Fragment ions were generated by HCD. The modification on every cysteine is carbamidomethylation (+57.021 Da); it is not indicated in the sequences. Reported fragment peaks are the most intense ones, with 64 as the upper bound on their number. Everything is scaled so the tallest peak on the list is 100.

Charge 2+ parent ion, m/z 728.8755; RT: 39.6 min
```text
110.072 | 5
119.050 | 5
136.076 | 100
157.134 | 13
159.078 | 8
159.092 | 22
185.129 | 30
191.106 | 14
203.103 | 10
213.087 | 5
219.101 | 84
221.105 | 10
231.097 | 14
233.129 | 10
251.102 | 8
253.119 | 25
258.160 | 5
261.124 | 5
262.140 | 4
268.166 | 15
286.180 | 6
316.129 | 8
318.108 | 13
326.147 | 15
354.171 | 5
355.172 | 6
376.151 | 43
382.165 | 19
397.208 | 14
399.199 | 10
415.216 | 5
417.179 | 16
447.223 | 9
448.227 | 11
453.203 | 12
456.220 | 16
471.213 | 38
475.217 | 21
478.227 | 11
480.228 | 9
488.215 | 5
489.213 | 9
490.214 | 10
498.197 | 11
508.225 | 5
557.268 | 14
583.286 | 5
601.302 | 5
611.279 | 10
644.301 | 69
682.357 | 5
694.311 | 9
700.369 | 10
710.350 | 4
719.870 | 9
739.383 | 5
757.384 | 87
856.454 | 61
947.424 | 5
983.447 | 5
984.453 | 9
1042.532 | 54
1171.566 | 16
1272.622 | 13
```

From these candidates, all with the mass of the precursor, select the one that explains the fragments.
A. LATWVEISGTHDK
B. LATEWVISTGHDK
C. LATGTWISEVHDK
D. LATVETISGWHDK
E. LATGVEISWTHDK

Answer: B
b and y ions matched to peaks: 10 for A, 15 for B, 6 for C, 6 for D and 6 for E.

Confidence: firm
Peak annotations:
262.140	y2+
399.199	y3+
456.220	y4+
557.268	y5+
644.301	y6+
757.384	y7+
856.454	y8+
1042.532	y9+
1171.566	y10+
1272.622	y11+
185.129	b2+
286.180	b3+
415.216	b4+
601.302	b5+
700.369	b6+
268.166	b3-H2O+
397.208	b4-H2O+
583.286	b5-H2O+
682.357	b6-H2O+
157.134	a2+
719.870	p-H2O++
159.078	int TG
203.103	int TE-CO
213.087	int TE-H2O
231.097	int TE
316.129	int EW
417.179	int TEW
488.215	int ATEW
110.072	imm H
159.092	imm W